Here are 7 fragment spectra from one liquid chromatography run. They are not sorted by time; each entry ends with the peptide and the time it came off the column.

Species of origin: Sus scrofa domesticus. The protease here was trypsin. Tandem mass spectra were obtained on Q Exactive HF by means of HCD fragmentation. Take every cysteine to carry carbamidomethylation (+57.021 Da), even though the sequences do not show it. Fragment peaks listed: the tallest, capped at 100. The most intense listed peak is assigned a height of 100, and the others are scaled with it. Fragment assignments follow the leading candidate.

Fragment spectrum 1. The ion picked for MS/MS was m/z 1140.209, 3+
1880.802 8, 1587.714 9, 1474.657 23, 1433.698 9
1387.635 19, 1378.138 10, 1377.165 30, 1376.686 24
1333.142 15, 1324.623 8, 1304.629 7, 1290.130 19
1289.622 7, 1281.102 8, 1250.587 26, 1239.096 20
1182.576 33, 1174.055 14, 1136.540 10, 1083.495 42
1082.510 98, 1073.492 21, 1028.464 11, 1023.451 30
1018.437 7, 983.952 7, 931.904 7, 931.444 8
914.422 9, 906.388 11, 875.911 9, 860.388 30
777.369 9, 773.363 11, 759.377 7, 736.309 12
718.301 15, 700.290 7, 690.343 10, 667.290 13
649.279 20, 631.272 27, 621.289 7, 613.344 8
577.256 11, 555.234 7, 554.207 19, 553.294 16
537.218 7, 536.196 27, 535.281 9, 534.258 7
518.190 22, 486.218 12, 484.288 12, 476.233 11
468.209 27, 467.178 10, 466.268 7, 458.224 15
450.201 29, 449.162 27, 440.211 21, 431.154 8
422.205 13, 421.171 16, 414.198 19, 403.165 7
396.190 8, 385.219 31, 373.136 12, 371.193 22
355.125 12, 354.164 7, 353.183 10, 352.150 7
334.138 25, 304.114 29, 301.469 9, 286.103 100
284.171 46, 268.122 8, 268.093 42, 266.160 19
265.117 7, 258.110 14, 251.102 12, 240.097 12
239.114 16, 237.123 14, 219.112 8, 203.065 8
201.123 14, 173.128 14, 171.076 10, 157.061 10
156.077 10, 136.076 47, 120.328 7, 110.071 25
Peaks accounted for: 284.171 is y2 +HK, 385.219 is y3 +T, 484.288 is y4 +V, 773.363 is y6 +CE, 860.388 is y7 +S, 1023.451 is y8 +Y, 1136.540 is y9 +L, 1250.587 is y10 +N, 1387.635 is y11 +H, 1474.657 is y12 +S, 875.911 is y14^2 +YL, 1082.510 is y18^2, 1182.576 is y20^2 +SL, 1239.096 is y21^2 +L, 1289.622 is y22^2 +T, 1333.142 is y23^2 +S, 203.065 is b2 +DS, 304.114 is b3 +T, 467.178 is b4 +Y, 554.207 is b5 +S, 667.290 is b6 +L, 266.160 is y2-H2O, 466.268 is y4-H2O, 1073.492 is y18-H2O^2, 1174.055 is y20-NH3^2, 1281.102 is y22-NH3^2, 1324.623 is y23-NH3^2, 286.103 is b3-H2O, 449.162 is b4-H2O, 536.196 is b5-H2O, 649.279 is b6-H2O, 736.309 is b7-H2O, 173.128 is int. SL-CO, 201.123 is int. SL, 237.123 is int. TY-CO, 239.114 is int. TH, 251.102 is int. YS, 265.117 is int. TY, 334.138 is int. STY-H2O, 352.150 is int. STY, 414.198 is int. PTSQ, 577.256 is int. PTSQY, 690.343 is int. PTSQYL, 110.071 is Imm-H, 136.076 is Imm-Y, 1290.130 is y22^2+i
Matches:
* DSTYSLSSTLSLPTSQYLSHNLYSCEVTHK - very strong, 99%
RT (min): 126.7

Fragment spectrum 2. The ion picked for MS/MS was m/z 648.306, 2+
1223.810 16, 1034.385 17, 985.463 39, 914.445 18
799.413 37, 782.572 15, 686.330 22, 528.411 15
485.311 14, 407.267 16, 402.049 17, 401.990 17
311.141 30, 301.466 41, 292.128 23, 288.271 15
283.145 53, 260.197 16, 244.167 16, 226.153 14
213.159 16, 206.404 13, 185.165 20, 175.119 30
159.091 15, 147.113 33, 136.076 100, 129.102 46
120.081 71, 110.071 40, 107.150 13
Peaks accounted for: 175.119 is y1 +R, 686.330 is y5, 799.413 is y6 +I, 914.445 is y7 +D, 985.463 is y8 +A, 311.141 is b2 +YF, 283.145 is a2, 120.081 is Imm-F, 136.076 is Imm-Y
Matches:
* YFADIAYNYR - very strong, 99%
RT (min): 96.2

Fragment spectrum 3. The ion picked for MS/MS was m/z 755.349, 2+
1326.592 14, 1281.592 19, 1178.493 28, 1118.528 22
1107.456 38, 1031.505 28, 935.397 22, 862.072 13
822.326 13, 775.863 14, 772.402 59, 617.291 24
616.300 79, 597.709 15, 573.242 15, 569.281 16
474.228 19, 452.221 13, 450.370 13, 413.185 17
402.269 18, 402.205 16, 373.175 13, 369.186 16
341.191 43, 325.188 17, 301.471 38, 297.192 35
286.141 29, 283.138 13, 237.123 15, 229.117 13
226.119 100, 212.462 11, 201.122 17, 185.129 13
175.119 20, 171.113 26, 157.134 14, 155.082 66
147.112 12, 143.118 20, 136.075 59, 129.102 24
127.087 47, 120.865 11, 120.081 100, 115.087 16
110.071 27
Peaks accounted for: 175.119 is y1 +R, 822.326 is y6, 935.397 is y7 +L, 1107.456 is y9 +GD, 1178.493 is y10 +A, 185.129 is b2 +AL, 157.134 is a2, 120.081 is Imm-F
Matches:
* ALFAGDLEEMEER - very strong, 99%
Probable co-eluting peptide: GPAVGIDLGTTYSCVGVFQHGK/3 at m/z 755.04, with 147.112 is y1, 155.082 is b2, 226.119 is b3, 325.188 is b4, 341.191 is y3, 772.402 is y7, 1031.505 is y9, 1281.592 is y11
RT (min): 110.3

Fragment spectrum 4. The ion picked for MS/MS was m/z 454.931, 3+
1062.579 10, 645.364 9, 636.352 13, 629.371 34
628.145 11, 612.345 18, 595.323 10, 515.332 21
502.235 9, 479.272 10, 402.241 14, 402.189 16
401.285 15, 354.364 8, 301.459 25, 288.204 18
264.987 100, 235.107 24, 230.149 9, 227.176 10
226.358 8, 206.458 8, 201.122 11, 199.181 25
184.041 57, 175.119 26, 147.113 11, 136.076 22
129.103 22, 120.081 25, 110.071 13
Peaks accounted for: 175.119 is y1 +R, 288.204 is y2 +L, 401.285 is y3 +I, 515.332 is y4 +N, 629.371 is y5 +N, 230.149 is b2 +TK, 612.345 is y5-NH3, 136.076 is Imm-Y
Matches:
* TKYDIINNILR - very strong, 99%
RT (min): 98.1

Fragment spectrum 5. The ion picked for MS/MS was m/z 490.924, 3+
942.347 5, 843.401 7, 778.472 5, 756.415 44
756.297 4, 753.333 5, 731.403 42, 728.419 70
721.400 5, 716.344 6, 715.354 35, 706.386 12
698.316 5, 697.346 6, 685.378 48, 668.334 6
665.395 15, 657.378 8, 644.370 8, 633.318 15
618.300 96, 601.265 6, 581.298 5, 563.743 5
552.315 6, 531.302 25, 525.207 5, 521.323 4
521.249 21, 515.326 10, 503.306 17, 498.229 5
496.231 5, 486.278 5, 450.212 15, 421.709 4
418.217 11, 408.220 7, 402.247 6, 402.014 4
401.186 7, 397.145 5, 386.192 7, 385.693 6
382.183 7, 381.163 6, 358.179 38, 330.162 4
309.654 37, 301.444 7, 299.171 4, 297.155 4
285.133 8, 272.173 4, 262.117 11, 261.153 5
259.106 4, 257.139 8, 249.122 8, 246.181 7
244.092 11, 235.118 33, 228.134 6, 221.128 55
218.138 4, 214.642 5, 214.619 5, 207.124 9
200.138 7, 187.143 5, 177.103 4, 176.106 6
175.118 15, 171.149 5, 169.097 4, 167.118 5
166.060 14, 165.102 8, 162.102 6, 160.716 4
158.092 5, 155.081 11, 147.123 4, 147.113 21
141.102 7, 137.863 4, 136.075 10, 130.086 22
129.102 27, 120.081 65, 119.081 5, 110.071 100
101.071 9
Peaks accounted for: 175.118 is y1 +R, 450.212 is y4 +SMG, 521.249 is y5 +A, 618.300 is y6 +P, 309.654 is y6^2, 715.354 is y7 +P, 358.179 is y7^2, 843.401 is y9 +GA, 418.217 is b3 +RFN, 531.302 is b4 +I, 685.378 is b6 +PG, 756.415 is b7 +A, 158.092 is y1-NH3, 697.346 is y7-H2O, 401.186 is b3-NH3, 503.306 is a4, 657.378 is a6, 728.419 is a7, 120.081 is Imm-F
Matches:
* RFNIPGAPPASMGR - very strong, 99%
RT (min): 76.6

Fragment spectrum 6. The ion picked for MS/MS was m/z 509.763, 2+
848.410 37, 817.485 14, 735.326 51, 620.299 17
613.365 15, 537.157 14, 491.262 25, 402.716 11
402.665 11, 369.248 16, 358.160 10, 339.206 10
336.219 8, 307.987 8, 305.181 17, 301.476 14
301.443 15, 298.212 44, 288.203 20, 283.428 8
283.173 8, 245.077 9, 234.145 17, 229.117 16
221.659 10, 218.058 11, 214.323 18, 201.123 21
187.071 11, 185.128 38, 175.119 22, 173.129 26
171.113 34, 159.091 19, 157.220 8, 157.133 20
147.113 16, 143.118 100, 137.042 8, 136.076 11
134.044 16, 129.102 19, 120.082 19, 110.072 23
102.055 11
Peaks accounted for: 147.113 is y1 +K, 234.145 is y2 +S, 305.181 is y3 +A, 491.262 is y4 +W, 620.299 is y5 +E, 735.326 is y6 +D, 848.410 is y7 +L, 171.113 is b2 +GL, 129.102 is y1-H2O, 143.118 is a2, 358.160 is int. LDE, 102.055 is Imm-E, 159.091 is Imm-W
Matches:
* GLLDEWASK - very strong, 99%
RT (min): 104.7

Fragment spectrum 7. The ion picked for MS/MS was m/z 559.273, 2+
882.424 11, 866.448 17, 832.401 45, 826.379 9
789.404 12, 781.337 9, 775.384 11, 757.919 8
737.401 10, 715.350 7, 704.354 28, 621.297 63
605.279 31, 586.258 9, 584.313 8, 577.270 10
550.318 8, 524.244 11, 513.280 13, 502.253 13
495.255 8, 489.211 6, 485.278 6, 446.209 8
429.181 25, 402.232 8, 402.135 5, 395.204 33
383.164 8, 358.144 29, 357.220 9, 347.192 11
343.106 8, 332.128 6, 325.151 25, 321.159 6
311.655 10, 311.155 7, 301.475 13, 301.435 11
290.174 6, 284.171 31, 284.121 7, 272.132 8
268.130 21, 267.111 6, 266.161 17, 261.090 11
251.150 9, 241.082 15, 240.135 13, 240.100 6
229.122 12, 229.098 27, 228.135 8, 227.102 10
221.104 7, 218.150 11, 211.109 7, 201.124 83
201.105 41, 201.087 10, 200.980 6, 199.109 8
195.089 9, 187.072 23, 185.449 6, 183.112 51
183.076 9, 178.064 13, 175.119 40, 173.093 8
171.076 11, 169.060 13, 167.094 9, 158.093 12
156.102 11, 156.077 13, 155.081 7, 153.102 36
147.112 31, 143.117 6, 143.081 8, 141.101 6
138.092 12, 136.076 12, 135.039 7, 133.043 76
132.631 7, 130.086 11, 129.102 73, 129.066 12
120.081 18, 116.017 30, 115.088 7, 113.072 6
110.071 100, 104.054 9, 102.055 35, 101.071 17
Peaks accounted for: 147.112 is y1 +K, 218.150 is y2 +A, 347.192 is y3 +E, 605.279 is y5 +EE, 704.354 is y6 +V, 775.384 is y7 +A, 832.401 is y8 +G, 187.072 is b2 +EG, 129.102 is y1-H2O, 130.086 is y1-NH3, 201.124 is y2-NH3, 169.060 is b2-H2O, 268.130 is b3-H2O, 325.151 is b4-H2O, 495.255 is b6-H2O, 102.055 is a1, 228.135 is int. VGA
Matches:
* EGVGAVEEEAK - very strong, 99%
RT (min): 47.2